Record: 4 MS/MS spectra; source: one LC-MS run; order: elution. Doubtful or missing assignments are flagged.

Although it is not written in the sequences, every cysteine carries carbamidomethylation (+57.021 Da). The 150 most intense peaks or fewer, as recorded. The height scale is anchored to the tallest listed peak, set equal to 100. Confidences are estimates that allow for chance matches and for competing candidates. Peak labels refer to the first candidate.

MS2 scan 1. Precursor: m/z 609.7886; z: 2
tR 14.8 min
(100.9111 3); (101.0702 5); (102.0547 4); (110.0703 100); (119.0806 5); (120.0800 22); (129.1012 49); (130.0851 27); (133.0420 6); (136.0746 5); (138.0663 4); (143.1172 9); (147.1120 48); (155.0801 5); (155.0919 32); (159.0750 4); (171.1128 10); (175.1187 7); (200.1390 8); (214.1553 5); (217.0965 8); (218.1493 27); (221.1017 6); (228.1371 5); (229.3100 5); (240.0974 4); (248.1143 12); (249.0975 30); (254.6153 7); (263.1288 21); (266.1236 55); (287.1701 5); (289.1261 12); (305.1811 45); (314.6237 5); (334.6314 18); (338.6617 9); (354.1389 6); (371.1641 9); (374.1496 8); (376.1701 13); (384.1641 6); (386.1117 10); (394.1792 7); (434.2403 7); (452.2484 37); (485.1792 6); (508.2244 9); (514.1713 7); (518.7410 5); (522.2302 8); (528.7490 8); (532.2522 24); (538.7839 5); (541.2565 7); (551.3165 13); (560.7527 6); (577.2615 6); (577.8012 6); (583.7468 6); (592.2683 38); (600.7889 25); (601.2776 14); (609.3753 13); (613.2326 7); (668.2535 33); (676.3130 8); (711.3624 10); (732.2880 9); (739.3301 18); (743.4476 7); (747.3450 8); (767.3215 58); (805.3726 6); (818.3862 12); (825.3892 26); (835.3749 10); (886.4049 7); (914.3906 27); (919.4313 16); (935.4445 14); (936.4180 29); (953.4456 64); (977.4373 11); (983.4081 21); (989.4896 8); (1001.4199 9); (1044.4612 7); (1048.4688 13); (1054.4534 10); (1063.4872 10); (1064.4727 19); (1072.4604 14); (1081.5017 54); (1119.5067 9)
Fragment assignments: 147.11 y1, 218.15 y2, 305.18 y3, 452.25 y4, 551.32 y5, 825.39 y7, 953.45 y8, 1081.50 y9, 541.26 y9 2+, 266.12 b2, 394.18 b3, 508.22 b4, 668.25 b5, 334.63 b5 2+, 767.32 b6, 384.16 b6 2+, 914.39 b7, 1001.42 b8, 1072.46 b9, 129.10 y1-H2O, 130.09 y1-NH3, 200.14 y2-H2O, 287.17 y3-H2O, 434.24 y4-H2O, 935.44 y8-H2O, 936.42 y8-NH3, 1063.49 y9-H2O, 1064.47 y9-NH3, 532.25 y9-H2O 2+, 248.11 b2-H2O, 249.10 b2-NH3, 376.17 b3-H2O, 983.41 b8-H2O, 1054.45 b9-H2O, 739.33 a6, 1044.46 a9, 601.28 precursor-NH3 2+, 159.08 internal SA, 371.16 internal QQN, 374.15 internal NCV, 101.07 Q immonium, 110.07 H immonium, 120.08 F immonium, 133.04 C(cam) immonium
Ranking:
1) HQQNCVFSAK (prob. 0.99)
Chemical formula: C51H79N17O16S
Calculated mass: 1217.5611 Da
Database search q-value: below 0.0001
Organism: Toxoplasma gondii
Order taken from the database: none

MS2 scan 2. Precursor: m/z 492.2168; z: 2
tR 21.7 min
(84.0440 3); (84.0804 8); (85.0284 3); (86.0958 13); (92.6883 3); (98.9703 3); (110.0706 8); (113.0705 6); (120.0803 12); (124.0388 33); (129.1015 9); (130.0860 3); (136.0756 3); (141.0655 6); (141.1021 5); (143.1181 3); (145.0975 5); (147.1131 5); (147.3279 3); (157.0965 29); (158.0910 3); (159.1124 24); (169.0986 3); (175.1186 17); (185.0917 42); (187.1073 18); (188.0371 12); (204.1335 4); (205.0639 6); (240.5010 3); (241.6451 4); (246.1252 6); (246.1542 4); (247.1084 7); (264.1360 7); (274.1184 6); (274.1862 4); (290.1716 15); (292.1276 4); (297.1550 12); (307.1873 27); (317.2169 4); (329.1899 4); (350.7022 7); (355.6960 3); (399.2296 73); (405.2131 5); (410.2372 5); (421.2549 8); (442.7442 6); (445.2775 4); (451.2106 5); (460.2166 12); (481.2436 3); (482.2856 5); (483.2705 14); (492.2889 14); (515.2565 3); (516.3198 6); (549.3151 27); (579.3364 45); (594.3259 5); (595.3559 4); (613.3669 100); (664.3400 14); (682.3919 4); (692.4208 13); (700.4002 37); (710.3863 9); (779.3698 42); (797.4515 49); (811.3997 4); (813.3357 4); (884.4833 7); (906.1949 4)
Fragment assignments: 175.12 y1, 274.19 y2, 421.25 y3, 549.32 y5, 664.34 y6, 779.37 y7, 205.06 b2, 158.09 y1-NH3, 141.07 b2-CH4SO, 460.22 precursor-CH4SO 2+, 120.08 F immonium
Ranking:
1) GM(ox)DDGAFVR (prob. 0.90)
Chemical formula: C40H62N12O15S
Calculated mass: 982.4178 Da
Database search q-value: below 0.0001
Organism: Toxoplasma gondii
Order taken from the database: G1-M2, G5-A6

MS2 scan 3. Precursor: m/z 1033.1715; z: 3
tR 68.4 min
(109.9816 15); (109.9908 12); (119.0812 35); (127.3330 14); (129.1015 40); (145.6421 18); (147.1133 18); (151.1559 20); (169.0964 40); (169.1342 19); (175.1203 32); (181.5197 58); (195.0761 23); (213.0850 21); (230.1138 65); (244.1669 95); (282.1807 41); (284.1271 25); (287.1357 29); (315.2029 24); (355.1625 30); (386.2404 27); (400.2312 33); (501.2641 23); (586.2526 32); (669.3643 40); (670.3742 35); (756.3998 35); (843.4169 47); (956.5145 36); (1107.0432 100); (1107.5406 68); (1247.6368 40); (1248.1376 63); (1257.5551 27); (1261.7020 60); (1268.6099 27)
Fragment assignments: 147.11 y1, 244.17 y2, 315.20 y3, 386.24 y4, 501.26 y5, 669.36 y7, 756.40 y8, 843.42 y9, 956.51 y10, 1107.04 y22 2+, 1247.64 y25 2+, 230.11 b2, 287.14 b3, 129.10 y1-H2O, 213.09 b2-NH3, 586.25 b6-H2O, 169.10 internal PA, 282.18 internal PAL, 284.13 internal PAD, 355.16 internal PADA, 1107.54 y22 2+ isotope, 1248.14 y25 2+ isotope
Ranking:
1) TQGSTEPALPVAEGGKCEETVLSSPADAAPK (prob. 0.90)
Chemical formula: C130H213N35O50S
Calculated mass: 3096.4921 Da
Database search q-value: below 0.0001
Organism: Toxoplasma gondii
Order taken from the database: T1-Q2, S4-E6, P7-L9, P10-V21, P25-A26

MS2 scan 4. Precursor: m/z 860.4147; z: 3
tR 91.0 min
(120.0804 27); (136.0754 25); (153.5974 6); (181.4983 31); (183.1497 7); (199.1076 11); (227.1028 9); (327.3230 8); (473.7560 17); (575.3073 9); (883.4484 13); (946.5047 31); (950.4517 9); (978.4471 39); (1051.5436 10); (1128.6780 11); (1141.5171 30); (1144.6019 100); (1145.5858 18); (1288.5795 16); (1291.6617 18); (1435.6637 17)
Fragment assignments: 946.50 y8, 473.76 y8 2+, 1144.60 y10, 1291.66 y11, 978.45 b10, 1141.52 b11, 1288.58 b12, 1435.66 b13, 950.45 a10, 199.11 internal PT, 227.10 internal PE, 120.08 F immonium, 136.08 Y immonium
Ranking:
1) AGPHISPSCAYFFPTPEFTVTPR (prob. 0.60)
2) other (prob. 0.40)

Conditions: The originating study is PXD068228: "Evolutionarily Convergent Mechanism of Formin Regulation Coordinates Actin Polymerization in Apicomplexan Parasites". The sample derives from Toxoplasma gondii ME49. Sample conditions: strain: ME49; extract: in-gel tryptic digest. Digest: trypsin. Spectra from Orbitrap Eclipse.